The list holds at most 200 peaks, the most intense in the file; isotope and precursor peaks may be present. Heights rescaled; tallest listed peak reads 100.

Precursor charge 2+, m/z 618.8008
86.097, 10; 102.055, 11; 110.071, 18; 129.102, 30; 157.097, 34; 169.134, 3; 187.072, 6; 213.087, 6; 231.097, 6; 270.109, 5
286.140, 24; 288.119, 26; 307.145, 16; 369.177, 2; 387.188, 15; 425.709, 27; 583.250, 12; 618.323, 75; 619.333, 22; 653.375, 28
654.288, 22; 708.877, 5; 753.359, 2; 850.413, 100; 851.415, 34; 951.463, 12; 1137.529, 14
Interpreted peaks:
y2 +C(+57.02)K 307.15
y4 +FE 583.25
y5 +A 654.29
y6 +V 753.36
y7 +P 850.41
y7 2+ 425.71
y8 +T 951.46
y10 +GE 1137.53
b2 +VG 157.10
b3 +E 286.14
b4 +T 387.19
b4-H2O 369.18
a2 129.10
GE internal 187.07
ET-H2O internal 213.09
ET internal 231.10
GET-H2O internal 270.11
GET internal 288.12
E immonium 102.06
y7 isotope 851.42
Sequences that fit:
1. VGETPVAFEC(+57.02)K (confidence 99%)
Modified residues: carbamidomethylation on C10; Molecular formula: C54H85N13O18S; Monoisotopic mass: 1235.5856 Da; Mass error: +1.1 ppm; Share of listed intensity explained: 71%; Protein's organism: Pseudomonas putida; Precursor neutral mass: 1235.587 Da

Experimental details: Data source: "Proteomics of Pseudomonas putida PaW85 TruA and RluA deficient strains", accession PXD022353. Sample from Pseudomonas putida KT2440. Sample details: strain: PaW85 (KT2440 isogenic); material: whole cells; genotype: wild type; medium: M9 glucose + casamino acids; time: mid-log phase. The protease used was trypsin. These spectra were measured on LTQ Orbitrap XL.